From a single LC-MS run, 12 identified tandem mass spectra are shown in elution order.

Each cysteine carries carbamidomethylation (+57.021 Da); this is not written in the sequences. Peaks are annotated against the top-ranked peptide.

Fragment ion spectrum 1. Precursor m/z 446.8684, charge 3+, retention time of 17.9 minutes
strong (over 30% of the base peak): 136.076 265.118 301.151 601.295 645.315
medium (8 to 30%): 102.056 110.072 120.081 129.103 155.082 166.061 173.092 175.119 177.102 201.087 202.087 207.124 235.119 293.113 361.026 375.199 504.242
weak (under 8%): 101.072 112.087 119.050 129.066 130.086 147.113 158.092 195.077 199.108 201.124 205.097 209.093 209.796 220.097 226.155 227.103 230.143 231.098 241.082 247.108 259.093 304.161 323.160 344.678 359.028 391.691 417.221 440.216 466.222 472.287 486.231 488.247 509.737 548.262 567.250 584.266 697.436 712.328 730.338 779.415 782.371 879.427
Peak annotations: 175.119 [y1 +R], 417.221 [y3 +NQ], 548.262 [y4 +M], 645.315 [y5 +P], 323.160 [y5++], 782.371 [y6 +H], 391.691 [y6++], 879.427 [y7 +P], 440.216 [y7++], 201.087 [b2 +AE], 158.092 [y1-NH3], 173.092 [a2], 101.072 [imm. Q], 102.056 [imm. E], 110.072 [imm. H], 112.087 [imm. R-NH3]
Suggested sequence: AEEEPHPMNQR with an M+1 precursor
Conf.: near certain, 99%
Alternatives: n/a

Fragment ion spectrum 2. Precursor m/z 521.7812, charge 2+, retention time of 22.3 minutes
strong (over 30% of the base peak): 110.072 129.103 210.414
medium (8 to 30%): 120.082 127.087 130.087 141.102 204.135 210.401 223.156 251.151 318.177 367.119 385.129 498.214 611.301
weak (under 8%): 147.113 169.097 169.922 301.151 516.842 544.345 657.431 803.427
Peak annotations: 147.113 [y1 +K], 204.135 [y2 +G], 318.177 [y3 +N], 544.345 [y5 +LI], 657.431 [y6 +I], 385.129 [b3 +CSH], 498.214 [b4 +I], 611.301 [b5 +L], 129.103 [y1-H2O], 130.087 [y1-NH3], 301.151 [y3-NH3], 367.119 [b3-H2O], 223.156 [HI-CO internal], 251.151 [HI internal], 110.072 [imm. H]
Suggested sequence: CSHILINGK with an M+1 precursor
Conf.: near certain, 99%
Alternatives: n/a

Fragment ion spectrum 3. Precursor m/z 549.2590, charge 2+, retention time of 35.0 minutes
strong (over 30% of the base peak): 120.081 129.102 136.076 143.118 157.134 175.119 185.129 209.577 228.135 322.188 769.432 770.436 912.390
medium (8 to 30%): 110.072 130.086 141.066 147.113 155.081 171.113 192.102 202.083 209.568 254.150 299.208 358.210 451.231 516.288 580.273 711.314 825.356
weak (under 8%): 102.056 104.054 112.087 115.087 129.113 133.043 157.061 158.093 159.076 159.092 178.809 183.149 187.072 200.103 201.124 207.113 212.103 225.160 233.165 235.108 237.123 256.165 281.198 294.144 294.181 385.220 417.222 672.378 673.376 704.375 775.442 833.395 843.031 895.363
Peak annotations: 175.119 [y1 +R], 322.188 [y2 +F], 451.231 [y3 +E], 580.273 [y4 +E], 711.314 [y5 +M], 825.356 [y6 +N], 912.390 [y7 +S], 185.129 [b2 +AL], 158.093 [y1-NH3], 895.363 [y7-NH3], 254.150 [b3-H2O], 157.134 [a2], 102.056 [imm. E], 104.054 [imm. M], 112.087 [imm. R-NH3], 120.081 [imm. F], 129.113 [imm. R]
Suggested sequence: ALSNMEEFR with an M+1 precursor
Conf.: near certain, 99%
Alternatives: n/a

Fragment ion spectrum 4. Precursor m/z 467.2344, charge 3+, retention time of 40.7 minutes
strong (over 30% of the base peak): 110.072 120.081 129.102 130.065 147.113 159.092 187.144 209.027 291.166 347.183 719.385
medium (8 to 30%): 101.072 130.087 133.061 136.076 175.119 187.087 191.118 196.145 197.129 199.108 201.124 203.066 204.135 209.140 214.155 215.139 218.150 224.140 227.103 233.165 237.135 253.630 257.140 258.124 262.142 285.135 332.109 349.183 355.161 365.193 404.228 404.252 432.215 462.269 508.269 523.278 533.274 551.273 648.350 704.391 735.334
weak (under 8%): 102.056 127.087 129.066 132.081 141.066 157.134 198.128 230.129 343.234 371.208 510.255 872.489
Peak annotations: 147.113 [y1 +K], 218.150 [y2 +A], 404.228 [y3 +W], 533.274 [y4 +E], 735.334 [y6 +SD], 237.135 [b2 +HV], 365.193 [b3 +Q], 551.273 [b4 +W], 129.102 [y1-H2O], 130.087 [y1-NH3], 201.124 [y2-NH3], 347.183 [b3-H2O], 209.140 [a2], 523.278 [a4], 332.109 [SDE internal], 101.072 [imm. Q], 102.056 [imm. E], 110.072 [imm. H], 159.092 [imm. W]
Suggested sequence: HVQWISDEWAK with an M+1 precursor
Conf.: near certain, 99%
Alternatives: n/a

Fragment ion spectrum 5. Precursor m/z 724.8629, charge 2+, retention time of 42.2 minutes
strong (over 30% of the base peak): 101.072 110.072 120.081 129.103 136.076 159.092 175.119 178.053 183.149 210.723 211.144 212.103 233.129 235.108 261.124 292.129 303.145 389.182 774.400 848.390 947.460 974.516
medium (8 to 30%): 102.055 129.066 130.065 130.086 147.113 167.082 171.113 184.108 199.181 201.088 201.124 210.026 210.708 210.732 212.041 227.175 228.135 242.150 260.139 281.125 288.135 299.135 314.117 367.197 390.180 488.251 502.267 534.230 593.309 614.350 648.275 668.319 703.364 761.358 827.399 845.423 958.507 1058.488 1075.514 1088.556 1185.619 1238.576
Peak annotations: 147.113 [y1 +K], 703.364 [y6], 774.400 [y7 +A], 974.516 [y9 +SI], 1088.556 [y10 +N], 1185.619 [y11 +P], 593.309 [y11++], 129.103 [y1-H2O], 130.086 [y1-NH3], 235.108 [a2], 101.072 [imm. Q], 102.055 [imm. E], 120.081 [imm. F]
Suggested sequence: DFPNSIAGLQEEK with an M+1 precursor
Conf.: very likely, 85%
Alternatives: something else [long shot, 15%]

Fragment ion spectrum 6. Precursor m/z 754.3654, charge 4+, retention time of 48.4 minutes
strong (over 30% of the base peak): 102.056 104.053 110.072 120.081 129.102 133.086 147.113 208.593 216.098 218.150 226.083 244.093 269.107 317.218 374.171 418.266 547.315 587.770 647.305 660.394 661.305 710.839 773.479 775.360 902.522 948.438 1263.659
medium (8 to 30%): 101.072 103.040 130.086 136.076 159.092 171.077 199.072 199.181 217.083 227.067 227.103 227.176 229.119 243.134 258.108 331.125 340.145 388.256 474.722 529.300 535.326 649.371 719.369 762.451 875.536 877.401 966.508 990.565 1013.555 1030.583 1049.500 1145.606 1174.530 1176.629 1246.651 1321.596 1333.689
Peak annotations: 147.113 [y1 +K], 317.218 [y3 +GI], 418.266 [y4 +T], 547.315 [y5 +E], 660.394 [y6 +L], 773.479 [y7 +I], 902.522 [y8 +E], 1030.583 [y9 +Q], 1145.606 [y10 +D], 1246.651 [y11 +T], 1333.689 [y12 +S], 269.107 [b2 +MH], 340.145 [b3 +A], 877.401 [b8], 948.438 [b9 +A], 474.722 [b9++], 1174.530 [b11 +PE], 587.770 [b11++], 1321.596 [b12 +F], 661.305 [b12++], 710.839 [b13++ +V], 775.360 [b14++ +E], 129.102 [y1-H2O], 130.086 [y1-NH3], 529.300 [y5-H2O], 1013.555 [y9-NH3], 199.072 [TD-H2O internal], 199.181 [IL-CO internal], 216.098 [DQ-CO internal], 217.083 [TD internal], 227.103 [PE internal], 227.176 [IL internal], 229.119 [VE internal], 243.134 [EI internal], 244.093 [DQ internal], 258.108 [QE internal], 374.171 [PEF internal], 101.072 [imm. Q], 102.056 [imm. E], 104.053 [imm. M], 110.072 [imm. H], 120.081 [imm. F]
Suggested sequence: MHASIHAEAPEFVEMSTDQEILETGIK with an M+1 precursor
Conf.: near certain, 99%
Alternatives: n/a

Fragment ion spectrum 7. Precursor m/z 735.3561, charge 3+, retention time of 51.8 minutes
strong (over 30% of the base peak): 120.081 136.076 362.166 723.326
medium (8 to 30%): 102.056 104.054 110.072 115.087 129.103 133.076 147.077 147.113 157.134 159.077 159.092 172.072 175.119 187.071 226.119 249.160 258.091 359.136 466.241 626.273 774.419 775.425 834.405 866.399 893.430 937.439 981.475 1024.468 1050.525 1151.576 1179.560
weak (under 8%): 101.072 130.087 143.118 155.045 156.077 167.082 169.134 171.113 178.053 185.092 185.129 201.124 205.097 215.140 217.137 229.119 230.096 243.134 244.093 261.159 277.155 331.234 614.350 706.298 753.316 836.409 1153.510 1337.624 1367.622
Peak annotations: 175.119 [y1 +R], 466.241 [y3 +YQ], 626.273 [y4 +C], 723.326 [y5 +P], 362.166 [y5++], 836.409 [y6 +L], 893.430 [y7 +G], 1024.468 [y8 +M], 1153.510 [y9 +E], 1337.624 [y11 +AL], 187.071 [b2 +DA], 244.093 [b3 +G], 753.316 [b8], 866.399 [b9 +L], 937.439 [b10 +A], 1050.525 [b11 +L], 1179.560 [b12 +E], 1367.622 [b14 +MG], 706.298 [y5-NH3], 159.077 [a2], 1151.576 [a12], 143.118 [GL-CO internal], 157.134 [LA-CO internal], 171.113 [GL internal], 185.129 [LA internal], 201.124 [VT internal], 215.140 [LE-CO internal], 230.096 [PC-CO internal], 243.134 [LE internal], 258.091 [PC internal], 101.072 [imm. Q], 102.056 [imm. E], 104.054 [imm. M], 110.072 [imm. H], 136.076 [imm. Y]
Suggested sequence: DAGDGVTHLALEMGLPCYQR with an M+1 precursor
Conf.: very likely, 90%
Alternatives: n/a

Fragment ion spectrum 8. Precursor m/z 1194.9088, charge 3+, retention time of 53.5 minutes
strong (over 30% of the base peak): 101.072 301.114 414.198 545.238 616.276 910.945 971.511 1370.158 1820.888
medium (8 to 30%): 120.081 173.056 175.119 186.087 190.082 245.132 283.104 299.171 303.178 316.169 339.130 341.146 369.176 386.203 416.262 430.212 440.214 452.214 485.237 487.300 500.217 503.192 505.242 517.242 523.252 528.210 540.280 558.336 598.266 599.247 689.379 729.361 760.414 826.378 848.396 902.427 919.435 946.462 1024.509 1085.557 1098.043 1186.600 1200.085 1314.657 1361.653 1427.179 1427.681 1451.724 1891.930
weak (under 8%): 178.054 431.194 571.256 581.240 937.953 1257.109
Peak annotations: 175.119 [y1 +R], 303.178 [y2 +Q], 416.262 [y3 +L], 487.300 [y4 +A], 558.336 [y5 +A], 689.379 [y6 +M], 760.414 [y7 +A], 971.511 [y9 +PN], 1085.557 [y10 +N], 1186.600 [y11 +T], 1314.657 [y12 +Q], 1451.724 [y13 +H], 1820.888 [y17], 910.945 [y17++], 1891.930 [y18 +A], 946.462 [y18++], 1024.509 [y20++ +GV], 1098.043 [y21++ +F], 1200.085 [y23++ +GF], 1257.109 [y24++ +N], 1370.158 [y26++ +PE], 1427.179 [y27++ +N], 173.056 [b2 +DG], 301.114 [b3 +Q], 414.198 [b4 +L], 545.238 [b5 +M], 616.276 [b6 +A], 729.361 [b7 +I], 902.427 [y17-NH3++], 937.953 [y18-NH3++], 1361.653 [y26-NH3++], 283.104 [b3-H2O], 528.210 [b5-NH3], 598.266 [b6-H2O], 599.247 [b6-NH3], 826.378 [b8-NH3], 386.203 [a4], 517.242 [a5], 186.087 [GQ internal], 245.132 [LM internal], 299.171 [GQL internal], 316.169 [LMA internal], 341.146 [NPE internal], 430.212 [GQLM internal], 101.072 [imm. Q], 120.081 [imm. F], 1427.681 [y27++ iso1]
Suggested sequence: DGQLMAINPENGFFGVAPGTNHQTNPNAMAALQR with an M+1 precursor
Conf.: near certain, 99%
Alternatives: n/a

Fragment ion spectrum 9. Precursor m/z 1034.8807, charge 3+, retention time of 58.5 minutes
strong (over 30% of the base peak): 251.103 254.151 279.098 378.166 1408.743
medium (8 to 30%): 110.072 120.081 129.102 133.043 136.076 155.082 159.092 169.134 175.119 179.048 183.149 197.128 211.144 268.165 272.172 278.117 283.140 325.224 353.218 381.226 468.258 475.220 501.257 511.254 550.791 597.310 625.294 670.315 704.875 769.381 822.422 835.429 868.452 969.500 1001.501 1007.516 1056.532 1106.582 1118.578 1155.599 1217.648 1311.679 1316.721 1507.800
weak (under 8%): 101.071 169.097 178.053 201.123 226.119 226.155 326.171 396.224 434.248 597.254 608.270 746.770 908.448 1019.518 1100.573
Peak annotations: 381.226 [y3 +PHK], 468.258 [y4 +S], 670.315 [y6 +SD], 769.381 [y7 +V], 868.452 [y8 +V], 969.500 [y9 +T], 1056.532 [y10 +S], 1155.599 [y11 +V], 1311.679 [y13 +GV], 1408.743 [y14 +P], 704.875 [y14++], 1507.800 [y15 +V], 279.098 [b2 +DY], 378.166 [b3 +V], 475.220 [b4 +P], 129.102 [y1-H2O], 226.119 [y4-NH3++], 283.140 [y5-H2O++], 251.103 [a2], 155.082 [PG internal], 169.134 [VP-CO internal], 183.149 [PL-CO internal], 197.128 [VP internal], 201.123 [TV internal], 211.144 [PL internal], 254.151 [VPG internal], 268.165 [LPG internal], 353.218 [VVPG internal], 396.224 [PGLQ internal], 511.254 [PGLQD internal], 625.294 [PGLQDN internal], 101.071 [imm. Q], 110.072 [imm. H], 136.076 [imm. Y]
Suggested sequence: DYVPLPGLQDNPSVVVPGVVSTVVSDSPHK with an M+1 precursor
Conf.: very likely, 90%
Alternatives: n/a

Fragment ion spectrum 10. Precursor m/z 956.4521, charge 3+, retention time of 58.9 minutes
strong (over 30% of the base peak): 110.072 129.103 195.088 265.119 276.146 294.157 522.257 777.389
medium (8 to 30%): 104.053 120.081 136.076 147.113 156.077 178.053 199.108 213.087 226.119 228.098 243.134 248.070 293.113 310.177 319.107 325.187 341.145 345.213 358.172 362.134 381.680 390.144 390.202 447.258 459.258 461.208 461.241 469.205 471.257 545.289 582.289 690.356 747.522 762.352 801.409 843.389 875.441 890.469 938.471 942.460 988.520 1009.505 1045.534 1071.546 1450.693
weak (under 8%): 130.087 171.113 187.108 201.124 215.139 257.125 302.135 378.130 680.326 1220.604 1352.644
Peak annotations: 147.113 [y1 +K], 345.213 [y3 +PT], 459.258 [y4 +N], 801.409 [y7 +NVE], 938.471 [y8 +H], 1009.505 [y9 +A], 1352.644 [y12 +DDI], 195.088 [b2 +HG], 294.157 [b3 +V], 762.352 [b7], 381.680 [b7++], 875.441 [b8 +I], 988.520 [b9 +I], 545.289 [b10++ +T], 1220.604 [b11 +M], 129.103 [y1-H2O], 130.087 [y1-NH3], 276.146 [b3-H2O], 171.113 [PT-CO internal], 199.108 [PT internal], 215.139 [IT internal], 341.145 [PEN internal], 469.205 [PENQ internal], 582.289 [PENQI internal], 104.053 [imm. M], 110.072 [imm. H], 136.076 [imm. Y]
Suggested sequence: HGVPENQIITMMYDDIAHNVENPTK with an M+1 precursor
Conf.: very likely, 90%
Alternatives: n/a

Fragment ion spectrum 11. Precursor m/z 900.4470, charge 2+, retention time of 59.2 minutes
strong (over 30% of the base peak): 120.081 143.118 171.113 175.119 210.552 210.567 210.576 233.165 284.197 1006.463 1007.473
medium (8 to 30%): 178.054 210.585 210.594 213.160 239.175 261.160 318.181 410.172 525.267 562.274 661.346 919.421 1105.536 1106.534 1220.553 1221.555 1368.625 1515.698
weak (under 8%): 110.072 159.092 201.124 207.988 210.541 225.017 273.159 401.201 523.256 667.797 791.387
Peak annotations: 175.119 [y1 +R], 562.274 [y4 +MQQ], 661.346 [y5 +V], 1006.463 [y8 +SEE], 1105.536 [y9 +V], 1220.553 [y10 +D], 171.113 [b2 +AV], 284.197 [b3 +L], 143.118 [a2], 410.172 [FFD internal], 523.256 [LFFD internal], 120.081 [imm. F], 1007.473 [y8 iso1], 1106.534 [y9 iso1], 1221.555 [y10 iso1]
Suggested sequence: AVLFFDVSEEVMQQR with an M+2 precursor
Conf.: near certain, 99%
Alternatives: n/a

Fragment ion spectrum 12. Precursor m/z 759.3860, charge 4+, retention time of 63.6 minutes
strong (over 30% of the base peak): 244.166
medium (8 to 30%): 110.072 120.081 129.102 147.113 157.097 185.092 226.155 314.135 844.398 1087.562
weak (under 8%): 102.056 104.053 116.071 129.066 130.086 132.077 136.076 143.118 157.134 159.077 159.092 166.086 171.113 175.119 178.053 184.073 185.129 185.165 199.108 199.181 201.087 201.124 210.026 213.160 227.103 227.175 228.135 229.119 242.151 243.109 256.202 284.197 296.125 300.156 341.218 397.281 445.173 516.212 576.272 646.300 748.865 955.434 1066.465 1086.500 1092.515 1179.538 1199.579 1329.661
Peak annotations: 147.113 [y1 +K], 244.166 [y2 +P], 1087.562 [y9], 1329.661 [y11 +NQ], 185.092 [b2 +SP], 314.135 [b3 +E], 445.173 [b4 +M], 516.212 [b5 +A], 1066.465 [b11], 1179.538 [b12 +L], 129.102 [y1-H2O], 130.086 [y1-NH3], 226.155 [y2-H2O], 296.125 [b3-H2O], 157.097 [a2], 143.118 [AV-CO internal], 157.134 [AL-CO internal], 171.113 [AV internal], 185.129 [AL internal], 185.165 [LV-CO internal], 199.108 [PT internal], 199.181 [LL-CO internal], 201.087 [EA internal], 201.124 [VE-CO internal], 213.160 [LV internal], 227.103 [PE internal], 227.175 [LL internal], 228.135 [LN internal], 229.119 [VE internal], 242.151 [AVA internal], 243.109 [NQ internal], 300.156 [EGL internal], 341.218 [LLN internal], 102.056 [imm. E], 104.053 [imm. M], 110.072 [imm. H], 120.081 [imm. F]
Suggested sequence: SPEMAVAHGEGLVEALLNQPTHFFVDPK with an M+1 precursor
Conf.: very likely, 90%
Alternatives: n/a

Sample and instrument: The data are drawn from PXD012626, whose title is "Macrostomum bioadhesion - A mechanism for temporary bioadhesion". The biological material was derived from Macrostomum lignano. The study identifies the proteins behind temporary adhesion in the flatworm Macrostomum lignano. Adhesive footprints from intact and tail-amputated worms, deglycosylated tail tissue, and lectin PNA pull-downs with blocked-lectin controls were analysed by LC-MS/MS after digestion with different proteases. Conditions of this sample: strain: DV1; material: tail tissue; extract: deglycosylated. Proteolysis: trypsin. Instrument: Q Exactive, HCD.